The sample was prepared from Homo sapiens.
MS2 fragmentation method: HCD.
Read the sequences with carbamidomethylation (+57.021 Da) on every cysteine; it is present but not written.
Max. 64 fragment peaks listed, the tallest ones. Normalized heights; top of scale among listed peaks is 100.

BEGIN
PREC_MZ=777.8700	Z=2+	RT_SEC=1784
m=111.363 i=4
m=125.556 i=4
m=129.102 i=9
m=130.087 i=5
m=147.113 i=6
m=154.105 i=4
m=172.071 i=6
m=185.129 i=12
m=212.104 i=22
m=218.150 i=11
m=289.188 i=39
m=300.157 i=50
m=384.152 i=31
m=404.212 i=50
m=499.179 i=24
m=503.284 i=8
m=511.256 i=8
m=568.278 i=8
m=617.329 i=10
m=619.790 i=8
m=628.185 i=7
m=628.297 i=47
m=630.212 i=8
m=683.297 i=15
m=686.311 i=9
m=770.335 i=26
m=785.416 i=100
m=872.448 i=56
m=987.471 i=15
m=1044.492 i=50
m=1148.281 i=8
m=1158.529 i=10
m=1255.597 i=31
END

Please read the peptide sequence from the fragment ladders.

The uncharged mass of the precursor at m/z 777.8700 (2+) is 1553.725 Da.

From a start of water plus a proton (19.018), the y ions read from the C-terminal end:
y1 147.113: +128.095 = K
y2 218.150: +71.037 = A
y3 289.188: +71.038 = A
y4 404.212: +115.024 = D
y5 503.284: +99.072 = V
y6 617.329: +114.045 = N
y8 785.416: +168.087 = a gap that fits A + P (order open)
y9 872.448: +87.032 = S
y10 987.471: +115.023 = D
y11 1044.492: +57.021 = G
y12 1158.529: +114.037 = N
y13 1255.597: +97.068 = P
Beyond the last y ion, up to the whole peptide (MH+): 299.14 = a gap, left open

b series (read from the N-terminus; start 1.007, a proton):
b2 185.129: +184.122 = a gap that fits A + L/I (order open)
b3 300.157: +115.028 = D
b5 511.256: +211.099 = a gap that fits N + P (order open)
b6 568.278: +57.022 = G
b7 683.297: +115.019 = D
b8 770.335: +87.038 = S

Sequence with mass gaps: [184.122 Da]DPNGDS[168.087 Da]NVDAAK.

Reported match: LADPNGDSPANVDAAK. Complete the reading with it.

LA accounts for the 184.122 gap (calc. 184.121).
PA accounts for the 168.087 gap (calc. 168.090).
Whole peptide: calculated 1553.732 Da, measured 1553.725.

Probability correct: 99%
Peak assignments:
m/z 129.102: y1-H2O
m/z 130.087: y1-NH3
m/z 147.113: y1
m/z 172.071: internal NG
m/z 185.129: b2
m/z 212.104: internal PN
m/z 218.150: y2
m/z 289.188: y3
m/z 300.157: b3
m/z 384.152: internal DPNG
m/z 404.212: y4
m/z 503.284: y5
m/z 511.256: b5
m/z 568.278: b6
m/z 617.329: y6
m/z 619.790: y13-NH3²⁺
m/z 628.297: y13²⁺
m/z 683.297: b7
m/z 770.335: b8
m/z 785.416: y8
m/z 872.448: y9
m/z 987.471: y10
m/z 1044.492: y11
m/z 1158.529: y12
m/z 1255.597: y13